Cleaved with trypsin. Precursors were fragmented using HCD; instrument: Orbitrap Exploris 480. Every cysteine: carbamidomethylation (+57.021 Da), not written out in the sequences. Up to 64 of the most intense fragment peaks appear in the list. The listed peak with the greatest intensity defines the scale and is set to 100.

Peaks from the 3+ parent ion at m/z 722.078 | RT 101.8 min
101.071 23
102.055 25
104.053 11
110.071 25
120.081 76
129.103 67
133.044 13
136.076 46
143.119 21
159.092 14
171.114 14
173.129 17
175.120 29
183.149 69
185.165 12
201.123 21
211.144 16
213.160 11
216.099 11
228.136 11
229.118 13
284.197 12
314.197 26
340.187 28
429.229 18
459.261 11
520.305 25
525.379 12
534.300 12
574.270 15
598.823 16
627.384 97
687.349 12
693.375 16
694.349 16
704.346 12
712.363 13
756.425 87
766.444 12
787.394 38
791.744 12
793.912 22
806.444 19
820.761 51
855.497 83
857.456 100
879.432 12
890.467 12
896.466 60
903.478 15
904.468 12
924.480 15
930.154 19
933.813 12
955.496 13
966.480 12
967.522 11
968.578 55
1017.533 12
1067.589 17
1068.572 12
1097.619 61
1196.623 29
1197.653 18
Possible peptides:
* GLIKIN[+0.9840]GCPIELVEPEILR	0.95
Elemental formula: C97H166N24O29S
Theoretical neutral mass: 2163.1973 Da
Intensity explained: 53%
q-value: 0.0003
Precursor neutral mass: 2163.212 Da
Assignments:
101.071 23 n/a
102.055 25 imm. E
104.053 11 n/a
110.071 25 n/a
120.081 76 n/a
129.103 67 n/a
133.044 13 imm. C(cam)
136.076 46 n/a
143.119 21 a2
159.092 14 n/a
171.114 14 b2
173.129 17 n/a
175.120 29 y1
183.149 69 int. PI-28
185.165 12 int. LV-28
201.123 21 int. IN[+0.9840]-28
211.144 16 int. PI
213.160 11 int. LV
216.099 11 n/a
228.136 11 n/a
229.118 13 int. IN[+0.9840]
284.197 12 b3
314.197 26 y5(2+)
340.187 28 int. PIE
429.229 18 b8(2+)
459.261 11 n/a
520.305 25 n/a
525.379 12 b5
534.300 12 b10(2+)
574.270 15 n/a
598.823 16 b11(2+)
627.384 97 y5
687.349 12 n/a
693.375 16 n/a
694.349 16 n/a
704.346 12 n/a
712.363 13 n/a
756.425 87 y6
766.444 12 n/a
787.394 38 n/a
791.744 12 n/a
793.912 22 n/a
806.444 19 n/a
820.761 51 n/a
855.497 83 y7
857.456 100 b8
879.432 12 n/a
890.467 12 n/a
896.466 60 n/a
903.478 15 n/a
904.468 12 n/a
924.480 15 n/a
930.154 19 n/a
933.813 12 n/a
955.496 13 n/a
966.480 12 n/a
967.522 11 n/a
968.578 55 y8
1017.533 12 n/a
1067.589 17 b10
1068.572 12 n/a
1097.619 61 y9
1196.623 29 b11
1197.653 18 n/a